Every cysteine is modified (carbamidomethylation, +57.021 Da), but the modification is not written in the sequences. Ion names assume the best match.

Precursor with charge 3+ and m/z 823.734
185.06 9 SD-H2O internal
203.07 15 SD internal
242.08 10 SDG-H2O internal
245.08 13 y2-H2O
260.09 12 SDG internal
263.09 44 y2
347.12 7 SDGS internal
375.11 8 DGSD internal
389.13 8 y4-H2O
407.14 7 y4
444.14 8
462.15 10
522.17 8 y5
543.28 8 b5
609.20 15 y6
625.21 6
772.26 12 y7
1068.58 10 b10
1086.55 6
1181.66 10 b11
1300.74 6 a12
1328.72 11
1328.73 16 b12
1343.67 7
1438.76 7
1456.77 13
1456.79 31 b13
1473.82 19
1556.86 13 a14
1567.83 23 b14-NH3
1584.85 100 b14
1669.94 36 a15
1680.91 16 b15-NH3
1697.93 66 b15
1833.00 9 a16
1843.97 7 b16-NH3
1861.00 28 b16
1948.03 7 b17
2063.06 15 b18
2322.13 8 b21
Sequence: KLEGDAALNRLFQQIYSDGSDE - 99%
Bond coverage: 12 of 21
Taxon: Homo sapiens
Precursor neutral mass: 2468.180 Da

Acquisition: Sample species: Homo sapiens. Experimental condition: strain: HEK 293T cells (expression host); material: purified recombinant Sgk3 protein; extract: GluC digest. The digest was prepared with Glu-C. Acquisition instrument: Q Exactive. The peak lists were processed by MaxQuant, which moves fragments of known charge to their 1+ m/z.